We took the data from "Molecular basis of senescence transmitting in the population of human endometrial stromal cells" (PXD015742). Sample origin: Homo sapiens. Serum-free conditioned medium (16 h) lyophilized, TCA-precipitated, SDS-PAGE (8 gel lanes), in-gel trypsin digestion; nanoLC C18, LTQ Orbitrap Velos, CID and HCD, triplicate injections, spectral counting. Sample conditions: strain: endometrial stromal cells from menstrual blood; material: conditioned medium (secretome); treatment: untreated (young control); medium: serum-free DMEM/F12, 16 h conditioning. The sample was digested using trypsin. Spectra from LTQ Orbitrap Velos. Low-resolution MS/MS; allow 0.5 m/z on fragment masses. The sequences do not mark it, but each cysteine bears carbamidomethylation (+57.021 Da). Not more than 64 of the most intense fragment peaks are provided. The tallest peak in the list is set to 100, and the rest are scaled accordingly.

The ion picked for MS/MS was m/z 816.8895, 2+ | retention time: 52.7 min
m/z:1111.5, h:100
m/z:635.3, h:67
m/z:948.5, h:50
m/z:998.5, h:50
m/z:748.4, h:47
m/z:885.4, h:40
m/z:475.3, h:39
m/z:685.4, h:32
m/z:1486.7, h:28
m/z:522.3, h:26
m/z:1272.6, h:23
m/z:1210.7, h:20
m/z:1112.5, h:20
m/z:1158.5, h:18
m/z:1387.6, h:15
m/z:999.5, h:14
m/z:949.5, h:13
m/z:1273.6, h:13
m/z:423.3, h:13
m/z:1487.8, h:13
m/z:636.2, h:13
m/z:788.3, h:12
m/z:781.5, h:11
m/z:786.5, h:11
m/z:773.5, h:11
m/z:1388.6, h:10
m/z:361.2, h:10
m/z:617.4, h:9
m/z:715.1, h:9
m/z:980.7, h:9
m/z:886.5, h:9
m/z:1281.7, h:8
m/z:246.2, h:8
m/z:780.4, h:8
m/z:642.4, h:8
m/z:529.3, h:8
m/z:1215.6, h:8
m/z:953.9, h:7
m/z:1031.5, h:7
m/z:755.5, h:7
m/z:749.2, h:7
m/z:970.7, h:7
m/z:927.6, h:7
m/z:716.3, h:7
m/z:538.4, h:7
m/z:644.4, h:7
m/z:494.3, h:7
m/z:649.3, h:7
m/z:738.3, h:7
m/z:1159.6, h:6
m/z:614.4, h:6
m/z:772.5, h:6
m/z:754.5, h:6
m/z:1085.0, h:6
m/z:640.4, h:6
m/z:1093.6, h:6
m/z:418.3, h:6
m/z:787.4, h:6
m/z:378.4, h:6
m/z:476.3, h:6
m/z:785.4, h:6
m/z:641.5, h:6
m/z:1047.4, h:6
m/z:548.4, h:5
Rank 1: GFFAVYEAICGGDVK
Confidence: almost certain
Competing matches: none
PTMs: only the fixed ones
Formula: C75H109N17O22S
Monoisotopic mass: 1631.7654 Da
Mass error: -0.6 ppm
Explained intensity: 80%
Species: Homo sapiens
Order not shown by the fragments: E7-A8
What each peak is:
m/z:1111.5, h:100, id:y(10)
m/z:635.3, h:67, id:y(6)
m/z:948.5, h:50, id:y(9)
m/z:998.5, h:50, id:b(9)
m/z:748.4, h:47, id:y(7)
m/z:885.4, h:40, id:b(8)
m/z:475.3, h:39, id:y(5)
m/z:685.4, h:32, id:b(6)
m/z:1486.7, h:28, id:b(14)
m/z:522.3, h:26, id:b(5)
m/z:1272.6, h:23, id:b(12)
m/z:1210.7, h:20, id:y(11)
m/z:1112.5, h:20, id:y(10) M+1
m/z:1158.5, h:18, id:b(10)
m/z:1387.6, h:15, id:b(13)
m/z:999.5, h:14, id:b(9) M+1
m/z:949.5, h:13, id:y(9) M+1
m/z:1273.6, h:13, id:b(12) M+1
m/z:423.3, h:13, id:b(4)
m/z:1487.8, h:13, id:b(14) M+1
m/z:636.2, h:13, id:y(6) M+1
m/z:788.3, h:12, id:y(14)^2
m/z:781.5, h:11, id:unknown
m/z:786.5, h:11, id:unknown
m/z:773.5, h:11, id:unknown
m/z:1388.6, h:10, id:b(13) M+1
m/z:361.2, h:10, id:y(3)
m/z:617.4, h:9, id:y(6)-18
m/z:715.1, h:9, id:y(13)^2
m/z:980.7, h:9, id:b(9)-18
m/z:886.5, h:9, id:b(8) M+1
m/z:1281.7, h:8, id:y(12)
m/z:246.2, h:8, id:y(2)
m/z:780.4, h:8, id:unknown
m/z:642.4, h:8, id:unknown
m/z:529.3, h:8, id:unknown
m/z:1215.6, h:8, id:b(11)
m/z:953.9, h:7, id:unknown
m/z:1031.5, h:7, id:unknown
m/z:755.5, h:7, id:unknown
m/z:749.2, h:7, id:y(7) M+1
m/z:970.7, h:7, id:unknown
m/z:927.6, h:7, id:unknown
m/z:716.3, h:7, id:unknown
m/z:538.4, h:7, id:unknown
m/z:644.4, h:7, id:unknown
m/z:494.3, h:7, id:a(5)
m/z:649.3, h:7, id:unknown
m/z:738.3, h:7, id:unknown
m/z:1159.6, h:6, id:b(10) M+1
m/z:614.4, h:6, id:unknown
m/z:772.5, h:6, id:unknown
m/z:754.5, h:6, id:unknown
m/z:1085.0, h:6, id:unknown
m/z:640.4, h:6, id:unknown
m/z:1093.6, h:6, id:y(10)-18
m/z:418.3, h:6, id:y(4)
m/z:787.4, h:6, id:unknown
m/z:378.4, h:6, id:unknown
m/z:476.3, h:6, id:y(5) M+1
m/z:785.4, h:6, id:unknown
m/z:641.5, h:6, id:unknown
m/z:1047.4, h:6, id:unknown
m/z:548.4, h:5, id:unknown